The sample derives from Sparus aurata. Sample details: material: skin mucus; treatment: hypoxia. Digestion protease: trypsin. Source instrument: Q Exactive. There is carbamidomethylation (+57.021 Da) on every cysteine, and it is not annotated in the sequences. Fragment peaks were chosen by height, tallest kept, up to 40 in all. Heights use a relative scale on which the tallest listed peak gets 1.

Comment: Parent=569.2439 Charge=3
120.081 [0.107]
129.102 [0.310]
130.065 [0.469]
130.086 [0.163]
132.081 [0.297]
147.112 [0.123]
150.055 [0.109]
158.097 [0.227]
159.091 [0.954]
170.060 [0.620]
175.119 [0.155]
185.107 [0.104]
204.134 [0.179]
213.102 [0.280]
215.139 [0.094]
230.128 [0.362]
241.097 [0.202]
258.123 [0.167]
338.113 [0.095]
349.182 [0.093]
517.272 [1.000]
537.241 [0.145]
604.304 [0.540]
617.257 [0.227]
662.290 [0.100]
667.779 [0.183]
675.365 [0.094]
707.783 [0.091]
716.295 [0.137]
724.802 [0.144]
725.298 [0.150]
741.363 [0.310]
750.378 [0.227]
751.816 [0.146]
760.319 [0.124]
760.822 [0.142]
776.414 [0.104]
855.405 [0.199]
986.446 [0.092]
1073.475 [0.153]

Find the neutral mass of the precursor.
Take the m/z, subtract 1.00728, multiply what remains by 3, and you get 1704.710 Da.

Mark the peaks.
{"y(1)": 175.119, "y(3)": 349.182, "y(5)": 517.272, "y(6)": 604.304, "y(7)": 741.363, "y(8)": 855.405, "y(9)": 986.446, "y(10)": 1073.475, "y(10)++": 537.241, "y(11)++": 617.257, "y(12)++": 667.779, "y(13)++": 724.802, "y(14)++": 760.319, "b(2)": 258.123, "y(13)-NH3++": 716.295, "a(2)": 230.128, "imm W": 159.091, "y(13)++ isotope": 725.298, "y(14)++ isotope": 760.822}

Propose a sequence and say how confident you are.
WANTCSMNHSPASSR, 0.99

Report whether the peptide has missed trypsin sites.
It has none.

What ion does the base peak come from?
Ion: y(5). m/z: 517.272. Corresponds to the last 5 residues (PASSR), charge 1+.

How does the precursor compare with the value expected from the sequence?
The calculated value is m/z 569.2438, and the resulting error is +0.1 ppm.